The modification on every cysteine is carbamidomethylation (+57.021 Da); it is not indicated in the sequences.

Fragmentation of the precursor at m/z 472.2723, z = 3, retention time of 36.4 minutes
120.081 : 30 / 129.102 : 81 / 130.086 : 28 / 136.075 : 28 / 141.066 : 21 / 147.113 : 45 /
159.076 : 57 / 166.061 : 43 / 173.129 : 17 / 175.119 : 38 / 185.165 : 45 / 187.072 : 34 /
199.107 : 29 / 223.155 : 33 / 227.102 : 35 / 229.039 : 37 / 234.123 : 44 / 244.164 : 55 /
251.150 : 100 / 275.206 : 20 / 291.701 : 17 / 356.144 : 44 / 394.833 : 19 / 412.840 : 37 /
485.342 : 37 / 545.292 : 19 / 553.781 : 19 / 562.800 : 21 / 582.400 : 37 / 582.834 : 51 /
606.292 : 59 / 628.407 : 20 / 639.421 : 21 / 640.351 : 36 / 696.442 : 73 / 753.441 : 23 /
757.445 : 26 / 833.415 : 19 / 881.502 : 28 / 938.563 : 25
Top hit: LHPEELGGPPLKK - secure, 99%
Molecular formula: C65H107N17O18 | Monoisotopic mass: 1413.7980 Da | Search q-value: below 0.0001 | Protein match: NGFI-A-binding protein 2 (NAB2, Q15742) | Residues: 365-377 | Measured neutral mass: 1413.795 Da | Order not shown by the fragments: L1-H2, P3-E4, P10-L11
Labelled peaks:
- 129.10: y(1)-H2O
- 130.09: y(1)-NH3
- 147.11: y(1)
- 223.16: a(2)
- 251.15: b(2)
- 275.21: y(2)
- 291.70: y(5) 2+
- 356.14: int. PEE
- 485.34: y(4)
- 582.40: y(5)
- 582.83: y(11) 2+
- 606.29: b(5)
- 639.42: y(6)
- 696.44: y(7)
- 833.42: b(8)
- 938.56: y(9)

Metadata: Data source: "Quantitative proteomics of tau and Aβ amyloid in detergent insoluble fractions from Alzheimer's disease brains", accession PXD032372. The sample was obtained from Homo sapiens. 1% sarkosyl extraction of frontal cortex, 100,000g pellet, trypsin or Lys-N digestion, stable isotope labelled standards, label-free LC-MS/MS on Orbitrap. Conditions of this sample: material: frontal cortex; clinical group: Alzheimer's disease. For digestion, trypsin was used. The instrument was Orbitrap Eclipse, and the fragmentation method was HCD.